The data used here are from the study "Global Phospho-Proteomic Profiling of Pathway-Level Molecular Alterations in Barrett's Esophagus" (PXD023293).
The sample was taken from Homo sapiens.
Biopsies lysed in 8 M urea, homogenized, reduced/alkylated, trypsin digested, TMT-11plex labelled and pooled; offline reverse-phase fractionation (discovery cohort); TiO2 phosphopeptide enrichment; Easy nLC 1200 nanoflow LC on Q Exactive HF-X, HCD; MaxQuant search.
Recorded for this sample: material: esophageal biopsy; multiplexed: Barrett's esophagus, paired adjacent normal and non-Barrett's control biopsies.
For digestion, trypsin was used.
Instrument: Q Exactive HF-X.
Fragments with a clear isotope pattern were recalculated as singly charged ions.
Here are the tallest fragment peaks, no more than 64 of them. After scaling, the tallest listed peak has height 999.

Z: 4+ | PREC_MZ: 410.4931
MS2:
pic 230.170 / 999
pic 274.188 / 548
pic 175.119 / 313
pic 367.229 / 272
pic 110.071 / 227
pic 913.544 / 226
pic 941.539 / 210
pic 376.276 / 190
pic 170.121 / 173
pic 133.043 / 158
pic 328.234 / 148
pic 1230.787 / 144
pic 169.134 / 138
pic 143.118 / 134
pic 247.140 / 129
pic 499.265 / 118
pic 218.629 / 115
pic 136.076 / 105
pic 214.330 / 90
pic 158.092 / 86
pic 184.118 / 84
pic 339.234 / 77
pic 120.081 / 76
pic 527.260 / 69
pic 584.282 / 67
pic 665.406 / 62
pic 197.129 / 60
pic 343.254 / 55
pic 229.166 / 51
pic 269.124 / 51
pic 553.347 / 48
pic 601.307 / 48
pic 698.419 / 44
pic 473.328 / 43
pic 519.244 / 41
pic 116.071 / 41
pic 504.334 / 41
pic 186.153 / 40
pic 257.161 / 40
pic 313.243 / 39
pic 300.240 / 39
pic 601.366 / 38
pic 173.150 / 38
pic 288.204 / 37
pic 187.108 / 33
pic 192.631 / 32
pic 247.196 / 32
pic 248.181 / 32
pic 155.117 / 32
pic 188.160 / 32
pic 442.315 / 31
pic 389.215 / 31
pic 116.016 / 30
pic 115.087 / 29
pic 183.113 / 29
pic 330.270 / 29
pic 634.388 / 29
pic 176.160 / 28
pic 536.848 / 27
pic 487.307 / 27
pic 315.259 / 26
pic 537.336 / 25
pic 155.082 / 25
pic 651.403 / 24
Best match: (tmt)-HC(cam)GK(tmt)PVIDVR
Certainty: very high, 99%
Next best: none found
Modified residues: a TMT 6/10/11-plex tag on the N-terminus, carbamidomethylation on C2 and a TMT 6/10/11-plex tag on K4; Explained intensity: 57%; From protein: Headcase protein homolog (HECA, Q9UBI9); Organism: Homo sapiens; Neutral mass: 1637.943 Da; Order taken from the database: V6-I7
Fragment assignments: 230.170 [intact tag] | 274.188 [y2] | 175.119 [y1] | 367.229 [b1] | 110.071 [Imm-H] | 913.544 [a4] | 941.539 [b4] | 133.043 [Imm-C(cam)] | 499.265 [a2] | 158.092 [y1-NH3] | 184.118 [b1(2+)] | 339.234 [a1] | 527.260 [b2] | 584.282 [b3] | 698.419 [y6] | 257.161 [y2-NH3] | 601.366 [y5] | 389.215 [y3]